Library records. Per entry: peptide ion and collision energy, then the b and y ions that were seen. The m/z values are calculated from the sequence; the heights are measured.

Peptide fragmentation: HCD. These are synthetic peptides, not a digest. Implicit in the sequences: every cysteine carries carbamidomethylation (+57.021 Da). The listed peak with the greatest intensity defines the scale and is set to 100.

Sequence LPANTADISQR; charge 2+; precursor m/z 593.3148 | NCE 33
175.119 7 y1
211.144 20 b2
282.181 8 b3
303.178 2 y2
390.210 13 y3
395.706 1 y7 2+
396.224 5 b4
452.728 1 y8 2+
488.246 1 y9 2+
497.272 2 b5
503.294 28 y4
536.773 100 y10 2+
568.309 1 b6
618.321 22 y5
683.336 4 b7
689.358 30 y6
790.405 25 y7
796.420 1 b8
904.448 41 y8
975.485 51 y9
1011.511 1 b10
1072.538 11 y10

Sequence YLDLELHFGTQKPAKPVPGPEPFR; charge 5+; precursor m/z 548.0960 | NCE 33
175.119 19 y1
210.124 10 y3 2+
277.155 30 b2
322.187 7 y2
323.171 46 y5 2+
351.682 2 y6 2+
392.182 13 b3
400.208 96 y7 2+
419.240 100 y3
431.243 15 y12 3+
498.269 6 y9 2+
516.628 3 y14 3+
562.317 8 y10 2+
569.318 6 y16 3+
597.835 5 y11 2+
618.340 7 y17 3+
645.336 36 y5
646.362 34 y12 2+
664.027 18 y18 3+
701.721 8 y19 3+
702.357 48 y6
710.409 7 y13 2+
730.397 5 b20 3+
744.736 8 y20 3+
773.411 4 b21 3+
774.438 6 y14 2+
782.430 8 y21 3+
799.410 58 y7
820.773 5 y22 3+
853.473 6 y16 2+
884.451 3 b7
898.478 4 y8
927.007 4 y17 2+
995.531 20 y9
995.536 20 y18 2+

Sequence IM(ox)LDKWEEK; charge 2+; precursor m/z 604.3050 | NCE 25
147.113 25 y1
261.127 59 b2
276.155 49 y2
374.211 9 b3
405.198 6 y3
474.245 9 y7 2+
489.238 15 b4
531.252 5 b8 2+
547.763 95 y8 2+
591.277 15 y4
617.333 4 b5
719.372 25 y5
803.412 6 b6
834.399 27 y6
932.455 36 b7
947.483 100 y7
1061.497 22 b8
1094.519 11 y8